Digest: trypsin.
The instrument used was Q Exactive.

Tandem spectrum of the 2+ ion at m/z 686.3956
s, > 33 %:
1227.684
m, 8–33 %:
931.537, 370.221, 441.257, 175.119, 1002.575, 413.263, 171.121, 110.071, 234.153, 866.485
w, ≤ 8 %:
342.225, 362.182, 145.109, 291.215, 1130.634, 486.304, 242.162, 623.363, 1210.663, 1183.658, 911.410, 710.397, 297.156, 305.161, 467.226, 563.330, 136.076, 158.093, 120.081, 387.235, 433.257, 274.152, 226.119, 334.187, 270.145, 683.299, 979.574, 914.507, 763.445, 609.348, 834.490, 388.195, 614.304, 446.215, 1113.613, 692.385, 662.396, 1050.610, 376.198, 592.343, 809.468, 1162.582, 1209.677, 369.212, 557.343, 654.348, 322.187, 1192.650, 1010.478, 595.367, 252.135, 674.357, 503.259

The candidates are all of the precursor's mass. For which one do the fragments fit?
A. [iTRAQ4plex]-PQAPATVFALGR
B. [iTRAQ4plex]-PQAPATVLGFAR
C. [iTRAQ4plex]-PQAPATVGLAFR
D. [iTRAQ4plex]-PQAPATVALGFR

Result: C, [iTRAQ4plex]-PQAPATVGLAFR. Matched b and y ions stand at 14 for A, 15 for B, 18 for C and 16 for D.

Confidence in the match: secure, 99%
Identified fragments: 120.081 (imm. F) | 145.109 (cleaved tag) | 158.093 (y1-NH3) | 175.119 (y1) | 242.162 (b1) | 252.135 (int. PAT-H2O) | 270.145 (int. PAT) | 297.156 (int. QAP) | 305.161 (y2-NH3) | 322.187 (y2) | 342.225 (a2) | 369.212 (int. PATV) | 370.221 (b2) | 376.198 (y3-NH3) | 413.263 (a3) | 441.257 (b3) | 563.330 (y5) | 609.348 (b5) | 662.396 (y6) | 692.385 (b6-H2O) | 710.397 (b6) | 763.445 (y7) | 809.468 (b7) | 834.490 (y8) | 866.485 (b8) | 914.507 (y9-NH3) | 931.537 (y9) | 979.574 (b9) | 1002.575 (y10) | 1050.610 (b10) | 1113.613 (y11-NH3) | 1130.634 (y11)